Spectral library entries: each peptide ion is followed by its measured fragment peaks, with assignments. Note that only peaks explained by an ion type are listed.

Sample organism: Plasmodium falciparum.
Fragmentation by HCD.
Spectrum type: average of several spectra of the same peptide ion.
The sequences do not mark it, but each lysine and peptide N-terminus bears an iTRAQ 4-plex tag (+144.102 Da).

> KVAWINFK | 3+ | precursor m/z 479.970
145.109,17 <whole tag>
159.092,25 <W immonium>
209.156,21 <b(1)^2>
258.690,10 <b(2)^2>
273.204,2 <y(1)-H2O>
274.188,2 <y(1)-NH3>
291.215,57 <y(1)>
294.210,26 <b(3)^2>
387.249,25 <b(4)^2>
389.311,1 <a(1)>
417.306,8 <b(1)>
420.274,4 <y(2)-H2O>
438.284,59 <y(2)>
443.792,5 <b(5)^2>
473.964,2 <prec-H2O^3>
474.293,5 <prec-NH3^3>
488.380,7 <a(2)>
500.813,11 <b(6)^2>
516.374,16 <b(2)>
534.313,2 <y(3)-H2O>
535.300,28 <y(3)-NH3>
552.327,100 <y(3)>
559.418,4 <a(3)>
574.352,2 <b(7)^2>
587.412,52 <b(3)>
647.402,7 <y(4)-H2O>
648.385,6 <y(4)-NH3>
665.411,32 <y(4)>
745.497,14 <a(4)>
773.491,17 <b(4)>
834.464,2 <y(5)-NH3>
851.490,8 <y(5)>
886.573,2 <b(5)>
922.523,2 <y(6)>
Certainty: 0.99